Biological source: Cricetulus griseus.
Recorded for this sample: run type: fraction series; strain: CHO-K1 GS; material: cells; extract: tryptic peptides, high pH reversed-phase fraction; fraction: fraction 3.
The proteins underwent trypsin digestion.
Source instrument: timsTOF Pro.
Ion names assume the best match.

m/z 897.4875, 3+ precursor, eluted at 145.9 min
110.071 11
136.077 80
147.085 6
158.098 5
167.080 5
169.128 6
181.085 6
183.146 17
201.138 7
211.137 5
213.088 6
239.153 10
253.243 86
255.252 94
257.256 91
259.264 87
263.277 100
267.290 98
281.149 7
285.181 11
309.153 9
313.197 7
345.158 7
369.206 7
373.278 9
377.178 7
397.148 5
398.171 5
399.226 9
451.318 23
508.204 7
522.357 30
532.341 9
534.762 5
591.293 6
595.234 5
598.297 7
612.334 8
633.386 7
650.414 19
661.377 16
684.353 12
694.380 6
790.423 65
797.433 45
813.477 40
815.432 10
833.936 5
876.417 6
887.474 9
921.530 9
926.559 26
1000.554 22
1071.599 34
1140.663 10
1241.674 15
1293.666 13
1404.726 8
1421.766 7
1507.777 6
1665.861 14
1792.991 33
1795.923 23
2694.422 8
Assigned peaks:
m/z 451.318: y1 +K[+304.2071]
m/z 522.357: y2 +A
m/z 650.414: y3 +Q
m/z 813.477: y4 +Y
m/z 926.559: y5 +L
m/z 1140.663: y7 +DV
m/z 532.341: b2 +[+304.2071]-NL
m/z 661.377: b3 +E
m/z 790.423: b4 +E
m/z 887.474: b5 +P
m/z 1000.554: b6 +L
m/z 1071.599: b7 +A
m/z 1241.674: b9-H2O
m/z 1404.726: b10-H2O
m/z 633.386: a3
m/z 508.204: int TYQD
m/z 136.077: immonium Y
Potential peptides:
1) [+304.2071]-NLEEPLASTYQDVLYQAK[+304.2071] - 99%
Molecular formula: C109[13C]14H194N24[15N]4O38
Monoisotopic mass: 2689.4460 Da
Error: -2.0 ppm
Share of listed intensity explained: 31%
Bond coverage: 12 of 17
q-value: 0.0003
Peptide ends: one end was not made by the enzyme